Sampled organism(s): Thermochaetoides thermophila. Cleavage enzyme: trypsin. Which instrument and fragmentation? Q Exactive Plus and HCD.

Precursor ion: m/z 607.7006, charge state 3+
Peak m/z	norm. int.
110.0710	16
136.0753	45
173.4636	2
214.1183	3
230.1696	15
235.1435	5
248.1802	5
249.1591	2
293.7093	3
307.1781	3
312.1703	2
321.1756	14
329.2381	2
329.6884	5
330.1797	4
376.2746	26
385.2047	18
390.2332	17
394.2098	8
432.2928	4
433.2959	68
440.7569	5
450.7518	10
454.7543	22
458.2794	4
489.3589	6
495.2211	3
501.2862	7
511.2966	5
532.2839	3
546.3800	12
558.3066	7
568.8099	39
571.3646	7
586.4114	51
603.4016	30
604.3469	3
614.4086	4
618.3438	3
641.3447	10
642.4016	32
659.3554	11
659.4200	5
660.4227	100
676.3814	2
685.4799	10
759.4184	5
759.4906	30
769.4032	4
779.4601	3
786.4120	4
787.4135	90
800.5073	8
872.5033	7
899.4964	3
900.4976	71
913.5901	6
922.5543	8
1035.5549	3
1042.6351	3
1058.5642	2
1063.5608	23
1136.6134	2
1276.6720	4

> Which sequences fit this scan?
- (+229.16)-LFDAPVYTVIPK(+229.16): probable

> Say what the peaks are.
136.0753 = imm Y, 230.1696 = cleaved tag, 293.7093 = y3++, 376.2746 = y1, 586.4114 = y3, 676.3814 = b4, 685.4799 = y4, 872.5033 = b6, 1035.5549 = b7, 1136.6134 = b8

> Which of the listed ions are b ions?
b4, b6, b7 and b8.